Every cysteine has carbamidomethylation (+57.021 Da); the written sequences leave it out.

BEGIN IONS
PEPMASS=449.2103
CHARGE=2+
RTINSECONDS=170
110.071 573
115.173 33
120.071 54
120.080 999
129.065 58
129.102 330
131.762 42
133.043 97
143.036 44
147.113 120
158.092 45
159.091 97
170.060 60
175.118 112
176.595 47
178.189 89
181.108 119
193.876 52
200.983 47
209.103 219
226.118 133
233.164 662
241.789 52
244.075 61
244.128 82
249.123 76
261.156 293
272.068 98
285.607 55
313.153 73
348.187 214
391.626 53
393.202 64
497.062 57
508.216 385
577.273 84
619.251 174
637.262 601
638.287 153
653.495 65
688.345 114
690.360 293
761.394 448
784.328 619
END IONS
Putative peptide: LFECSNK
Match confidence: 99%
Mods: only the fixed ones
Error: -0.2 ppm
Cleavages seen: 6 of 6
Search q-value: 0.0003
Precursor neutral mass: 896.406 Da
Fragment ions: imm(F) = 120.080, y1-H2O = 129.102, imm(C(cam)) = 133.043, y1 = 147.113, a2 = 233.164, y2-NH3 = 244.128, b2 = 261.156, y3 = 348.187, y4 = 508.216, b5-H2O = 619.251, b5 = 637.262, y6 = 784.328

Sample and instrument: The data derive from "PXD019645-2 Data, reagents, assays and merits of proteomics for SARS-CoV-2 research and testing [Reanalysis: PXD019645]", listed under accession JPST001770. Protein cleavage by trypsin. The experiment used Orbitrap Fusion Lumos as its mass spectrometer.